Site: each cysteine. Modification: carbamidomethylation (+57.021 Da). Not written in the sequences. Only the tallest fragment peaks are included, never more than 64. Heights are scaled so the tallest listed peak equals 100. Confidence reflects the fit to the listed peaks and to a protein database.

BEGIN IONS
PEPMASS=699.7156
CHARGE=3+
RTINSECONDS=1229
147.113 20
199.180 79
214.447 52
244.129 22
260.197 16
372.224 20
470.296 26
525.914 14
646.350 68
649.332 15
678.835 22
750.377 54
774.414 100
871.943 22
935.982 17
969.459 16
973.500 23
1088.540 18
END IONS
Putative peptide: LIKDKPDAKDAQGAGSGGGALK
Conf.: 90%
Monoisotopic mass: 2096.1226 Da
Error: +1.1 ppm
Explained intensity: 80%
Bond coverage: 10 of 21
Protein match: RRM domain-containing protein (DPMN_128758, A0A9D4H026)
Organism: Dreissena polymorpha
Precursor neutral mass: 2096.125 Da
Residues the ladder does not order: P6-K9, A11-Q12, G13-A14, G15-A20
Peaks accounted for:
147.11  y1
199.18  a2
244.13  int(KD)
260.20  y2
372.22  int(KDK)
470.30  b4
646.35  y8
750.38  y17++
774.41  y10
871.94  y19++
935.98  y20++
973.50  y12
1088.54  y13

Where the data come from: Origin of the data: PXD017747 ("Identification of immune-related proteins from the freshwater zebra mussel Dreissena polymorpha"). Organism of origin: Dreissena polymorpha. Digestion was done with trypsin. Mass spectrometer: Q Exactive HF.